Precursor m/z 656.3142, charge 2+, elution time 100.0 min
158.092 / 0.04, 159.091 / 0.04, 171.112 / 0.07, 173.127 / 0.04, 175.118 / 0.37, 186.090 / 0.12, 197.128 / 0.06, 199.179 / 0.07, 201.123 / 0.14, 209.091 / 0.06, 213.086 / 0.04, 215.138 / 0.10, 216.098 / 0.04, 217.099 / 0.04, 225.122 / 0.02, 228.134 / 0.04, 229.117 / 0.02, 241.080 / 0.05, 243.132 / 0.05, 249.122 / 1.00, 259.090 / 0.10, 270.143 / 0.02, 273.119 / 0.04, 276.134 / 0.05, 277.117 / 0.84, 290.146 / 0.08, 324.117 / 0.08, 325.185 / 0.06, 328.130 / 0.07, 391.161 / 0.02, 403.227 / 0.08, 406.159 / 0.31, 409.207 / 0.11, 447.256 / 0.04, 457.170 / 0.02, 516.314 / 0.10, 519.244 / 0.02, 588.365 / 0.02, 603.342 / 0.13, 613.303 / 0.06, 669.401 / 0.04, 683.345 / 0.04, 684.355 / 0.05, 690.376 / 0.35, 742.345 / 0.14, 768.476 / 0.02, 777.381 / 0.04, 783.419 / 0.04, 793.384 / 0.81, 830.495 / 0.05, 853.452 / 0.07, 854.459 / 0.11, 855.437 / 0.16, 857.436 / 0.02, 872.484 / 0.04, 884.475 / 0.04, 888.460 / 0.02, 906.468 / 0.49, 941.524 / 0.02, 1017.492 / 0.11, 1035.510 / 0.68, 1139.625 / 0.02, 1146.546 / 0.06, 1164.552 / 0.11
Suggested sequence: FEELCSSLIDR
Estimated confidence: 99%
Runners-up: none
Mods: none
Formula: C56H90N14O20S
Calculated monoisotopic mass: 1310.6177 Da
Share of listed intensity explained: 76%
Measured neutral mass: 1310.614 Da
Residues whose order the peaks leave open: none
Peak assignments:
158.092 / 0.04 [y1-NH3], 159.091 / 0.04 [?], 171.112 / 0.07 [?], 173.127 / 0.04 [SL-CO internal], 175.118 / 0.37 [y1], 186.090 / 0.12 [?], 197.128 / 0.06 [?], 199.179 / 0.07 [?], 201.123 / 0.14 [SL internal], 209.091 / 0.06 [?], 213.086 / 0.04 [?], 215.138 / 0.10 [EL-CO internal], 216.098 / 0.04 [?], 217.099 / 0.04 [LC internal], 225.122 / 0.02 [EL-H2O internal], 228.134 / 0.04 [?], 229.117 / 0.02 [ID internal], 241.080 / 0.05 [EE-H2O internal], 243.132 / 0.05 [EL internal], 249.122 / 1.00 [a2], 259.090 / 0.10 [EE internal], 270.143 / 0.02 [?], 273.119 / 0.04 [y2-NH3], 276.134 / 0.05 [?], 277.117 / 0.84 [b2], 290.146 / 0.08 [y2], 324.117 / 0.08 [?], 325.185 / 0.06 [?], 328.130 / 0.07 [?], 391.161 / 0.02 [LCSS internal], 403.227 / 0.08 [y3], 406.159 / 0.31 [b3], 409.207 / 0.11 [?], 447.256 / 0.04 [?], 457.170 / 0.02 [?], 516.314 / 0.10 [y4], 519.244 / 0.02 [b4], 588.365 / 0.02 [?], 603.342 / 0.13 [y5], 613.303 / 0.06 [?], 669.401 / 0.04 [?], 683.345 / 0.04 [?], 684.355 / 0.05 [?], 690.376 / 0.35 [y6], 742.345 / 0.14 [?], 768.476 / 0.02 [?], 777.381 / 0.04 [?], 783.419 / 0.04 [?], 793.384 / 0.81 [y7], 830.495 / 0.05 [?], 853.452 / 0.07 [?], 854.459 / 0.11 [?], 855.437 / 0.16 [?], 857.436 / 0.02 [?], 872.484 / 0.04 [?], 884.475 / 0.04 [?], 888.460 / 0.02 [y8-H2O], 906.468 / 0.49 [y8], 941.524 / 0.02 [?], 1017.492 / 0.11 [y9-H2O], 1035.510 / 0.68 [y9], 1139.625 / 0.02 [?], 1146.546 / 0.06 [y10-H2O], 1164.552 / 0.11 [y10]

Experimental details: Proteolytic enzyme: trypsin. Instrument = Q Exactive; fragmentation = HCD.